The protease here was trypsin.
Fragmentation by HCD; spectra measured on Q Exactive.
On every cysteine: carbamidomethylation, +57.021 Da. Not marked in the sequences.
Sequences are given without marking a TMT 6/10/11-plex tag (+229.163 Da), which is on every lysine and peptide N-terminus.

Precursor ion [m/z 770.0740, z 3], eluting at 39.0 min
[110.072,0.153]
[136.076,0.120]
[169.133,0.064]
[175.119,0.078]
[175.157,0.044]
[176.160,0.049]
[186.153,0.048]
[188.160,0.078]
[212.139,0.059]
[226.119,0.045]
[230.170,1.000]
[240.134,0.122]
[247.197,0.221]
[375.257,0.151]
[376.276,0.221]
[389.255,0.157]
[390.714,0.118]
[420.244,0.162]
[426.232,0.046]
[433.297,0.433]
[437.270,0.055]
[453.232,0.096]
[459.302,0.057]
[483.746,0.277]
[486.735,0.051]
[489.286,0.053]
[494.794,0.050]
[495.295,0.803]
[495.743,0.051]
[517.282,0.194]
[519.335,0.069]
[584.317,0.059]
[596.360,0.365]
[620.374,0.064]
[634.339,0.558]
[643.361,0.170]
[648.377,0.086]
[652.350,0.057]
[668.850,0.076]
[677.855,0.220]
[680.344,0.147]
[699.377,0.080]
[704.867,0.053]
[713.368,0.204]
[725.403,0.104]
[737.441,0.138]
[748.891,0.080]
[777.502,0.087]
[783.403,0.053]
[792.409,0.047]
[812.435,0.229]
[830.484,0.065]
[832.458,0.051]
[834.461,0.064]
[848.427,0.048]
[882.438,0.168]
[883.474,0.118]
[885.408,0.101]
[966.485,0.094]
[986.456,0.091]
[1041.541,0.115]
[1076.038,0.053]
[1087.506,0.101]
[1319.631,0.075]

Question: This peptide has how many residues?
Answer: 14 residues long.

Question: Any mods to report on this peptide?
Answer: Yes, it has oxidation to kynurenine on W1.

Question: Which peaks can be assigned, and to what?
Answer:
136.076	Y immonium
230.170	whole tag
376.276	y1
389.255	b2++
420.244	b1
433.297	y2
495.295	b4++
596.360	y3
634.339	b6++
668.850	b7-H2O++
677.855	b7++
704.867	b8-NH3++
713.368	b8++
725.403	y4
748.891	b9++
777.502	b2
783.403	b10-H2O++
792.409	b10++
812.435	y5
883.474	y6
1041.541	y8
1319.631	y10

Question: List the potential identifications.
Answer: W[Trp->Kynurenin]KPDYDSAASEYGK, 90%

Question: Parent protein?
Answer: Gamma-soluble NSF attachment protein (Napg, Q9CWZ7), residues 27 to 40.

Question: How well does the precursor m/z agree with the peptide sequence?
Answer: A theoretical m/z of 770.0737 puts the error at +0.4 ppm.